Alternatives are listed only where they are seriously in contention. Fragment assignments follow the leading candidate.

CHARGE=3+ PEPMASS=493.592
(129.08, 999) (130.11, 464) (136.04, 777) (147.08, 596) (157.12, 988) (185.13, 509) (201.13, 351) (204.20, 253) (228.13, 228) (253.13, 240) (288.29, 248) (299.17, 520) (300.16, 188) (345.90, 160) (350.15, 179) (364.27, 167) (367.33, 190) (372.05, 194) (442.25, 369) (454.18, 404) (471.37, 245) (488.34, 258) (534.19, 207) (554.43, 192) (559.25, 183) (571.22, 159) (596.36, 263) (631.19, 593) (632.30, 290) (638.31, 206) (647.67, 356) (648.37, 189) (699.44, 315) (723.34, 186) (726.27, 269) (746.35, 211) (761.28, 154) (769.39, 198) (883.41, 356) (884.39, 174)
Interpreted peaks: 147.08 -> y1 +K, 204.20 -> y2 +G, 631.19 -> y6, 746.35 -> y7 +D, 883.41 -> y8 +H, 442.25 -> y8^2, 647.67 -> y12^2, 185.13 -> b2 +AI, 596.36 -> b6, 367.33 -> b7^2 +H, 638.31 -> b12^2, 129.08 -> y1-H2O, 157.12 -> a2, 534.19 -> y5 or y10^2, 632.30 -> y6 iso1, 884.39 -> y8 iso1
Rank 1: AILNAIHDPESNGK (0.99)
Modified residues: none | Calculated monoisotopic mass: 1477.7525 Da | Matched intensity: 50% | Bonds covered: 6 of 13 | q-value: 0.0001 | Measured neutral mass: 1477.754 Da

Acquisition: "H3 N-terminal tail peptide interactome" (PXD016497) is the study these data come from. Species: Xenopus laevis. Experimental condition: material: egg extract; extract: biotinylated H3.3 N-terminal tail peptide pull-down, streptavidin beads. Protein cleavage by trypsin. Peptides were fragmented with HCD and the spectra were recorded on Orbitrap Fusion. Expect fragment mass errors of up to 0.5 m/z.